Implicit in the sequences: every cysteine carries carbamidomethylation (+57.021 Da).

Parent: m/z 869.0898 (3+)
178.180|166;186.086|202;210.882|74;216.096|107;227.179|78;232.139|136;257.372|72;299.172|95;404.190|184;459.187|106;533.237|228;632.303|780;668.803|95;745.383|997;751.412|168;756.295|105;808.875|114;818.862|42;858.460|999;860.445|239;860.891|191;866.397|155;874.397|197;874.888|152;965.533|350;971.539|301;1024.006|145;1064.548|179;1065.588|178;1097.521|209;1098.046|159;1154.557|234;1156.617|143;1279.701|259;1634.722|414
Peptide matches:
1. ANLNTDDRSM(ox)LDSGQLLIVEGDGR (confidence 90%)
Modifications: oxidation on M10 | Formula: C105H177N33O42S | Monoisotopic mass: 2604.2450 Da | Precursor mass error: +1.0 ppm | Bond coverage: 10 of 23 | Protein match: Protein-L-isoaspartate(D-aspartate) O-methyltransferase (Pcmt, Q27869) | Organism: Drosophila melanogaster | Precursor neutral mass: 2604.248 Da | Residues the ladder does not order: A1-N2, N4-S13, G14-Q15, G21-D22, G23-R24
Explained peaks: 186.09 b2 | 216.10 NT internal | 232.14 y2 | 299.17 b3 | 404.19 y4 | 533.24 y5 | 632.30 y6 | 745.38 y7 | 858.46 y8 | 874.40 b16^2 | 971.54 y9 | 1156.62 y11 | 1634.72 b15

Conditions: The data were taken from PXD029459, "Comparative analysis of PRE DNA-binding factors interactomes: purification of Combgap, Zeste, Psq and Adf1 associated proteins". The sample material stems from Drosophila melanogaster. S2 nuclear extract immunoprecipitated with antibody-coupled protein A Sepharose, SDS elution, TCA precipitation, SDC reduction/alkylation, trypsin digestion, SDB-RPS StageTip cleanup; nanoLC C18 reverse phase, Orbitrap Fusion Lumos, DDA with HCD. Recorded for this sample: strain: S2 cells; material: nuclear extract; extract: immunoprecipitation eluate. The digestion used trypsin. Analysis was carried out on Orbitrap Fusion Lumos.